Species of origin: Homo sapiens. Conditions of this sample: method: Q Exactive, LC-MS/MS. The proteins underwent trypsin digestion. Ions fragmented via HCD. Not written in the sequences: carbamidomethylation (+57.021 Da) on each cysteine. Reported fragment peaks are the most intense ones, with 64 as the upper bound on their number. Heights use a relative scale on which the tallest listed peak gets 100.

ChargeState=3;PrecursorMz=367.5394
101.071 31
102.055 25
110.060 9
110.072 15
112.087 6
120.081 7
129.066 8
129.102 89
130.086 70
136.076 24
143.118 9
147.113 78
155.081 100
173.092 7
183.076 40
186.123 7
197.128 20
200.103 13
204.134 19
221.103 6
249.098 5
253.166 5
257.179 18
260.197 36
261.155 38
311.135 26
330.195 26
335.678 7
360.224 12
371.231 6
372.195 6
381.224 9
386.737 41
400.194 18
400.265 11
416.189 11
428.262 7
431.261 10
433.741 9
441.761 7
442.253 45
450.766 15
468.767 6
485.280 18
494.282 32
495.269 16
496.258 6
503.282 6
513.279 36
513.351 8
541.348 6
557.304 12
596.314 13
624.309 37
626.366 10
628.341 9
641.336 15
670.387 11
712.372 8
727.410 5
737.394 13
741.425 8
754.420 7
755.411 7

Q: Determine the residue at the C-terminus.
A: Lysine, written K.

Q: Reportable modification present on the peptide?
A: No, none.

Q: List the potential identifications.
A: EAQLRNELK [99%]

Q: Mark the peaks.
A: 101.071 immonium Q, 102.055 a1, 112.087 immonium R-NH3, 129.102 y1-H2O, 130.086 y1-NH3, 147.113 y1, 173.092 a2, 183.076 b2-H2O, 260.197 y2, 311.135 b3-H2O, 330.195 y5++, 371.231 y3-H2O, 386.737 y6++, 400.194 internal RNE, 441.761 y7-H2O++, 442.253 y7-NH3++, 450.766 y7++, 503.282 y4, 513.279 internal LRNE, 712.372 b6
Likely also present: ITRGIEAVGGK/3 at m/z 367.55, with 204.134 y2, 261.155 y3, 360.224 y4, 428.262 b4, 431.261 y5, 541.348 b5, 670.387 b6, 741.425 b7